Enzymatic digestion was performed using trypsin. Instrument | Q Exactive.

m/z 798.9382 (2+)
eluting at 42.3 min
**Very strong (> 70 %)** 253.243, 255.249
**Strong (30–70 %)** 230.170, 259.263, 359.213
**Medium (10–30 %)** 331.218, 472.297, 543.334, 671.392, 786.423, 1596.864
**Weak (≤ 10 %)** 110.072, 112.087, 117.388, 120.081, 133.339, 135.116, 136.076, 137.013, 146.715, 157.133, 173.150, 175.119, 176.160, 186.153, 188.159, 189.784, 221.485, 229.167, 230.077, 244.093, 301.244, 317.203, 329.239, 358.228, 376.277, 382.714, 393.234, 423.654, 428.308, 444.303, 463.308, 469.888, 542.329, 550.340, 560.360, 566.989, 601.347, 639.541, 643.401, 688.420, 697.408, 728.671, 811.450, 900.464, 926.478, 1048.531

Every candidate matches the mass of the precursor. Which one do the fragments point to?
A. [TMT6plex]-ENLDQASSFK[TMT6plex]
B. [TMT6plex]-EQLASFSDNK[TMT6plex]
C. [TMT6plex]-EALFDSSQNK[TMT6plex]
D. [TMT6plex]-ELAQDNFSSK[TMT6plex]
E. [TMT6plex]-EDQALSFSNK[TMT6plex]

Option D.

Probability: 99%
Fragment annotation: 120.081 is F immonium, 230.170 is tag ion, 331.218 is a1, 359.213 is b1, 376.277 is y1, 444.303 is a2, 463.308 is y2, 472.297 is b2, 543.334 is b3, 550.340 is y3, 643.401 is a4, 671.392 is b4, 697.408 is y4, 786.423 is b5, 811.450 is y5, 900.464 is b6, 926.478 is y6, 1596.864 is parent